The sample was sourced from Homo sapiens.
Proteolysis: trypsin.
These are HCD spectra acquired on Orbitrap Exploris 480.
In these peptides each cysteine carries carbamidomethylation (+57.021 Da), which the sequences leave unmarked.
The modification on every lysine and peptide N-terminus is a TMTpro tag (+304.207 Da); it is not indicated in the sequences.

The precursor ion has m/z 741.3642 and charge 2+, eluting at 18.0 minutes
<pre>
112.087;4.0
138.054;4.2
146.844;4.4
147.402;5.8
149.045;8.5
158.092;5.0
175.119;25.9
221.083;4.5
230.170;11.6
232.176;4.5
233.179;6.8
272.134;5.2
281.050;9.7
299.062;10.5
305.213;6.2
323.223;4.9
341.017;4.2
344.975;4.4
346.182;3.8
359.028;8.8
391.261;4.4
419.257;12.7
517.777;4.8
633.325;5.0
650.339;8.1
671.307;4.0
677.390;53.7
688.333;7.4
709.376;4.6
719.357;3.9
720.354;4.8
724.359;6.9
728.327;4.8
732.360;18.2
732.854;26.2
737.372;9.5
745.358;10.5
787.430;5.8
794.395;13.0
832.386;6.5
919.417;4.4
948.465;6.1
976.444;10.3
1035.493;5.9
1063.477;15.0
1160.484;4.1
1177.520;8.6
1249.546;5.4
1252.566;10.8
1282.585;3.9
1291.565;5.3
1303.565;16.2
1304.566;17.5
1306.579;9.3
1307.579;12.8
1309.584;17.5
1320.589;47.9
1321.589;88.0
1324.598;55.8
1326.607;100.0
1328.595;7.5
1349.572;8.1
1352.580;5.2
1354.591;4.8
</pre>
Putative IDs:
  NSGSSGPGSTGNR | 0.99
Elemental formula: C51[13C]7H97N19[15N]2O24 | Calculated monoisotopic mass: 1480.7191 Da | Error: -3.5 ppm | Explained intensity: 28% | Cleavages seen: 10 of 12 | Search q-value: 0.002 | Species: Homo sapiens | Observed mass: 1480.714 Da
Ions assigned: 112.087 imm R-17, 158.092 y1-17, 175.119 y1, 272.134 y2-17, 305.213 cleaved tag, 346.182 y3, 391.261 a1, 419.257 b1, 650.339 b4, 671.307 y7-17, 688.333 y7, 709.376 a5, 719.357 b5-18, 720.354 b5-17, 728.327 y8-17, 732.360 p-18(2+), 732.854 p-17(2+), 737.372 b5, 745.358 y8, 794.395 b6, 832.386 y9, 919.417 y10, 948.465 b8, 976.444 y11, 1035.493 b9, 1063.477 y12